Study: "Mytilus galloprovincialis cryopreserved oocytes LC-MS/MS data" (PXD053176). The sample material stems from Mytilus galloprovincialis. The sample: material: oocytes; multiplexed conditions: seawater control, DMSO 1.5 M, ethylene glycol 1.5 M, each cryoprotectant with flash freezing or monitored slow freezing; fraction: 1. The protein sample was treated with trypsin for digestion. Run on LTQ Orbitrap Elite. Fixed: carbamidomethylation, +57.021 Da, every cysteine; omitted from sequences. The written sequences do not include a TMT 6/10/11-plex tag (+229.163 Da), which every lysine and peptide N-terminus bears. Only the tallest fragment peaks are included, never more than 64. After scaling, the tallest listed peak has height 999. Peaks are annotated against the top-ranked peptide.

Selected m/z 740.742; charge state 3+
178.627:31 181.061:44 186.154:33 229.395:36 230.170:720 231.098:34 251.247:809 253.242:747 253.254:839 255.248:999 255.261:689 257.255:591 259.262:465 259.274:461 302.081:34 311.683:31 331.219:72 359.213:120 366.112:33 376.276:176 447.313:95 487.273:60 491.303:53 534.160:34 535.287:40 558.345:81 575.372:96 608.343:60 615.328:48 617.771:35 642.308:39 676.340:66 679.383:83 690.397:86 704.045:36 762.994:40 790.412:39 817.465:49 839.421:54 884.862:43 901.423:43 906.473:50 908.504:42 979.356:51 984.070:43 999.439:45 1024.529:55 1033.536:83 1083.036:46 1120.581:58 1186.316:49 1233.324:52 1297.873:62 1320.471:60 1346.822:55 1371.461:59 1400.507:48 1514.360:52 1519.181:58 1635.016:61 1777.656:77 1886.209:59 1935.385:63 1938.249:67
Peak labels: y1+ +K = 376.276, y2+ +A = 447.313, y3+ +Q = 575.372, y4+ +D = 690.397, y6+ +SE = 906.473, b1+ +E = 359.213, b2+ +Q = 487.273, b3+ +Q = 615.328, b6++ +KEN = 608.343, y3-NH3+ = 558.345, a1+ = 331.219, tag ion = 230.170
Proposed peptide: EQQKENVSEDQAK (confidence 0.90)
PTMs: only the fixed ones | Molecular formula: C85[13C]12H161N22[15N]3O33 | Calculated mass: 2219.2002 Da | Backbone bonds with an ion: 9 of 12 | Order not fixed by the main ion series: K4-N6, S8-E9